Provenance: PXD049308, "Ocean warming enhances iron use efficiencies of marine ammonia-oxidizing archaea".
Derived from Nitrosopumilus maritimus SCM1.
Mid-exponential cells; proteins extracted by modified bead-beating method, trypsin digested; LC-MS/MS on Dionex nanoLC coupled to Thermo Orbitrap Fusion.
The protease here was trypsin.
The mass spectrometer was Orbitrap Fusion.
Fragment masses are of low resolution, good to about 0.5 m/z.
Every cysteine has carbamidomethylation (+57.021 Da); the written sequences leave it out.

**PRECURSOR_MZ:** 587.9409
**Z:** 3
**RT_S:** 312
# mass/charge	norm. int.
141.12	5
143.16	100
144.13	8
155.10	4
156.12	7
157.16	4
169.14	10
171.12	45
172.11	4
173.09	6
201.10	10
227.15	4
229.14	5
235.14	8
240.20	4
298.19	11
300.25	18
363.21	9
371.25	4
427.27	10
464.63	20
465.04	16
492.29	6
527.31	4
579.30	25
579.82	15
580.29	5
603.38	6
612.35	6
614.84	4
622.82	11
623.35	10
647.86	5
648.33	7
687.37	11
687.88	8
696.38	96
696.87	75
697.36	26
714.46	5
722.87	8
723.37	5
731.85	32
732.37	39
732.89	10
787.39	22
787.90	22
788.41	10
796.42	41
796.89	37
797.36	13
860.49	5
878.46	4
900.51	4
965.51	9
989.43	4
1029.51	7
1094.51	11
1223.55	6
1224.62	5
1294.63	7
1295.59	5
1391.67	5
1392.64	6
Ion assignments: y2 235.14; y3 363.21; y4 492.29; y7 878.46; y8 965.51; y9 1094.51; y10 1223.55; y10 2+ 612.35; y11 1294.63; y11 2+ 647.86; y12 1391.67; y12 2+ 696.38; y12 3+ 464.63; y13 2+ 731.85; y14 2+ 796.42; b2 171.12; b3 300.25; b4 371.25; y7-H2O 860.49; y12-H2O 2+ 687.37; y13-H2O 2+ 722.87; y14-H2O 2+ 787.39; a2 143.16; y10 M+1 1224.62; y11 M+1 1295.59
Matches:
* AVEAPAEESKEEEKSE, probability 99%
Molecular formula: C72H116N18O33
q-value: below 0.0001
From protein: 30S ribosomal protein S24e (Nmar_0535, A9A218)
Precursor neutral mass: 1760.801 Da
Stretches of unproven order: A1-V2, K10-E12, S15-E16